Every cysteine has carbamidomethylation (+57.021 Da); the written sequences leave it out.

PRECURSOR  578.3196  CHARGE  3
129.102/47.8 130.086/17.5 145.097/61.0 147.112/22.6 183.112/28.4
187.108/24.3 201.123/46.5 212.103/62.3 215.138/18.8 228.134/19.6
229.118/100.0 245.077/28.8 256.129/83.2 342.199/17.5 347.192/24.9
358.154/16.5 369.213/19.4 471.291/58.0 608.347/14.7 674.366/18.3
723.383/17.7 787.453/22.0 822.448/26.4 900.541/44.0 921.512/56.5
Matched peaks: y1-H2O = 129.102 | y1-NH3 = 130.086 | y1 = 147.112 | a2 = 201.123 | internal QV = 228.134 | b2 = 229.118 | internal DE = 245.077 | internal LDL = 342.199 | b3 = 358.154 | y4 = 471.291 | y5 = 608.347 | y6 = 723.383 | y7 = 822.448 | y8 = 921.512
Candidate: LDELDLIVVDHPQVK [confident]
Theoretical neutral mass: 1731.9407 Da
Mass error: -2.1 ppm
Bond coverage: 8 of 14

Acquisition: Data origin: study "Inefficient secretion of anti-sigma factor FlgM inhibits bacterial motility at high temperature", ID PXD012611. organism=Escherichia coli. Recorded for this sample: run type: fraction series; material: cells; pool: peptides of all growth temperatures (37°C and 42°C); extract: high pH reversed-phase peptide fraction. The protease used was trypsin. Which instrument? Q Exactive.